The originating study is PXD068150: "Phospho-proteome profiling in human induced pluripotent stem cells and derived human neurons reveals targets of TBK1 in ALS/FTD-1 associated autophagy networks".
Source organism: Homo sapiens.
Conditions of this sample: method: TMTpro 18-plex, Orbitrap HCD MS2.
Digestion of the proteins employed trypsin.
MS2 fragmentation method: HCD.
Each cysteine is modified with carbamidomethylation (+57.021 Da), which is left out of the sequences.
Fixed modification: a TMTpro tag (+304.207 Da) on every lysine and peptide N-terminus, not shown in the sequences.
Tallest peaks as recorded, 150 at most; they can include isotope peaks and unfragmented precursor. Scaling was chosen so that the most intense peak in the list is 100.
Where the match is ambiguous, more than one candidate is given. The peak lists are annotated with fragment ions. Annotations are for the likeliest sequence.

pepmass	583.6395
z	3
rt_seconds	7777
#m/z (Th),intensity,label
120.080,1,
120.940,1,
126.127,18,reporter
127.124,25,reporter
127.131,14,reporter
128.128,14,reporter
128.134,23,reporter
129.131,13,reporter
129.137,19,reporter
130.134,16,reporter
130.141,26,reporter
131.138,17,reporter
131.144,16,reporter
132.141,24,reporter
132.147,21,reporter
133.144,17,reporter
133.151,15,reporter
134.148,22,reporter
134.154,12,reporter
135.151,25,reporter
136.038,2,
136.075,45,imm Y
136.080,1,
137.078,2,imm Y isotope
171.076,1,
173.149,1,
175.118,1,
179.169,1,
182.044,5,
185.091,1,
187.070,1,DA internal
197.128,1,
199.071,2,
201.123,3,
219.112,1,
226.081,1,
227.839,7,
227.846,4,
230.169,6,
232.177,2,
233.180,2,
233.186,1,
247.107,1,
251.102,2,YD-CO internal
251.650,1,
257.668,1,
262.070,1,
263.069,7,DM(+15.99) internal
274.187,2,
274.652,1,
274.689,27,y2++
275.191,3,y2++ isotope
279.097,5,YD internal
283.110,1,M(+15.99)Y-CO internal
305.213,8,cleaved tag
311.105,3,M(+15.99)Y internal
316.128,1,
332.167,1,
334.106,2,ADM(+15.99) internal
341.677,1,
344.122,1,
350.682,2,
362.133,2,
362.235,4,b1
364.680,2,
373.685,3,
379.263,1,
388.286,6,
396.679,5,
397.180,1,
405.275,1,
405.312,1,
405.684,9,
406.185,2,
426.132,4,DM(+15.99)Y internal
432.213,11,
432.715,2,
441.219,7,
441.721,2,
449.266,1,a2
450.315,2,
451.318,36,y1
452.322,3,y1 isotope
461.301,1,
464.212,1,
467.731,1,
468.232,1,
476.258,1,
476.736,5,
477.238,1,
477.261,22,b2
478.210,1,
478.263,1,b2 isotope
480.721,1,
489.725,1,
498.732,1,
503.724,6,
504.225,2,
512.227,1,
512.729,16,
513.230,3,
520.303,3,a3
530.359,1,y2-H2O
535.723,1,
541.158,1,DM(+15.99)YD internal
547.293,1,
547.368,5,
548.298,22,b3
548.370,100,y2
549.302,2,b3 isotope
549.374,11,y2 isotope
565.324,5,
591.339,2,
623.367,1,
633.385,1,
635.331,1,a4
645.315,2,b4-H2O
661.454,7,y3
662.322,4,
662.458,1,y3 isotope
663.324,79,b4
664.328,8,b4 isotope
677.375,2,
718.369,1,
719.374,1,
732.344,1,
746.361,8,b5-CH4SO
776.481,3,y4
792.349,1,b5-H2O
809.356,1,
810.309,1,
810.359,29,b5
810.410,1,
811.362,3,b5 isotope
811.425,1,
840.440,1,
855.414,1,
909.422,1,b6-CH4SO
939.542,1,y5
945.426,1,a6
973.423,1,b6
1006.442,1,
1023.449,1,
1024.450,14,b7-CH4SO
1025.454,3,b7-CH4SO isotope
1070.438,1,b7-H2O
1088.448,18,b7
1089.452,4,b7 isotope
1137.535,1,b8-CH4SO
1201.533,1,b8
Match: GDADM(+15.99)YDLPK
Assignment confidence: 0.99
Molecular formula: C64[13C]14H123N13[15N]4O25S | Mass error: +1.1 ppm | Share of listed intensity explained: 82% | Protein: Emerin (EMD, P50402) | Species: Homo sapiens